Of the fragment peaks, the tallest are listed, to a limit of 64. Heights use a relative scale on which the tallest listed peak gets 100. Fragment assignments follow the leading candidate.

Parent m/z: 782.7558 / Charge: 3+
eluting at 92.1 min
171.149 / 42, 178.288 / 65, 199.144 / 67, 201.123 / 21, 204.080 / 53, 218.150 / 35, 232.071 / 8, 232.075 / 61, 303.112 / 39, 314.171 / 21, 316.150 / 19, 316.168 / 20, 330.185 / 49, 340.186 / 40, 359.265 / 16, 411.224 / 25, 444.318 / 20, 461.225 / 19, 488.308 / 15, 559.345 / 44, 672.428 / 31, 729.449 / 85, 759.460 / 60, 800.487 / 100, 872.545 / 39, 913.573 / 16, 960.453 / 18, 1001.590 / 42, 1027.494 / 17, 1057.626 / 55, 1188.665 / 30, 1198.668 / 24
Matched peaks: 359.265: y3 +LVK | 488.308: y4 +E | 559.345: y5 +A | 672.428: y6 +I | 729.449: y7 +G | 800.487: y8 +A | 913.573: y9 +I | 1057.626: y11 +GS | 1188.665: y12 +M | 199.144: b2 +VV | 330.185: b3 +M | 461.225: b4 +M | 1027.494: b10-H2O | 171.149: a2 | 201.123: internal-SL | 314.171: internal-LEA | 340.186: internal-PLE | 411.224: internal-PLEA
Top candidate: VVMMPLEASSLMGSIAGIAELVK
Estimated probability: 0.99
Modified residues: none; Mass error: +2.0 ppm; Intensity explained: 58%; Backbone bonds with an ion: 12 of 22; Species: Escherichia coli; Stretches of unproven order: P5-L11, G13-S14, L21-K23

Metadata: Sample source (organism): Escherichia coli. Experimental condition: run type: fraction series; strain: K12; material: affinity pull-down eluate from cell lysate; genotype: SPA-tagged nusG; treatment: anti-FLAG pull-down, bait NusG; extract: sulfo-SDA crosslinked tryptic peptides, peptide size exclusion fraction; fraction: SEC fraction 06. Digestion protease: trypsin. Spectrometer: Orbitrap Fusion Lumos.